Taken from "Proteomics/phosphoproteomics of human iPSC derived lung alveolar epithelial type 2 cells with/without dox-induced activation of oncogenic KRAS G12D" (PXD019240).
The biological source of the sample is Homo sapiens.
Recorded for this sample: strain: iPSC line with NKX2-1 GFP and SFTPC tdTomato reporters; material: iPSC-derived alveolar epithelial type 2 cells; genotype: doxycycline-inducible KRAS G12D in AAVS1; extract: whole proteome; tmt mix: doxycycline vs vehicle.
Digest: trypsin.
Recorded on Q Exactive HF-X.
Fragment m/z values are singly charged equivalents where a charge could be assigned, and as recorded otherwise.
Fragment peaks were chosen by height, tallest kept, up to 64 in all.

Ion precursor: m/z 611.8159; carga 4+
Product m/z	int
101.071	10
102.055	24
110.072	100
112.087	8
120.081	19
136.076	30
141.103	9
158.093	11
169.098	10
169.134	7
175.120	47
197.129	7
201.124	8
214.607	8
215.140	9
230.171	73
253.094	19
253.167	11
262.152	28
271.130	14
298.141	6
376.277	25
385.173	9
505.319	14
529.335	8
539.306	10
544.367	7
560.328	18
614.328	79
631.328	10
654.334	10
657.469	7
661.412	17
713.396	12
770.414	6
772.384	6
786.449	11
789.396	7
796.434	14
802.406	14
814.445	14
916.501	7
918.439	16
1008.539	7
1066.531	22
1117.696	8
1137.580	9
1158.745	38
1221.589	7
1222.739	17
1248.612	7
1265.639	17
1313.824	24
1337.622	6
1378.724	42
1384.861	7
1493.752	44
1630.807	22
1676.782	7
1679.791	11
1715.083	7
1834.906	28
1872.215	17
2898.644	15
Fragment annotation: 101.071 is Q immonium; 102.055 is E immonium; 110.072 is H immonium; 112.087 is R-NH3 immonium; 158.093 is y1-NH3; 175.120 is y1; 201.124 is VT internal; 230.171 is intact tag; 253.094 is HD internal; 253.167 is b2-NH3; 262.152 is y2; 614.328 is b6; 713.396 is b7; 786.449 is a8; 796.434 is b8-H2O; 814.445 is b8; 1008.539 is y6; 1066.531 is b10; 1137.580 is y7; 1248.612 is y8-NH3; 1265.639 is y8; 1378.724 is y9; 1493.752 is y10; 1630.807 is y11
Best candidate: LRGTADVTHDLQEMK[+229.1629]EESR (prob. 0.99)
Calculated monoisotopic mass: 2443.2328 Da; Precursor error: +0.7 ppm; Share of listed intensity explained: 56%; Bond coverage: 10 of 18; Observed mass: 2443.234 Da; Stretches of unproven order: L1-D6, M14-E17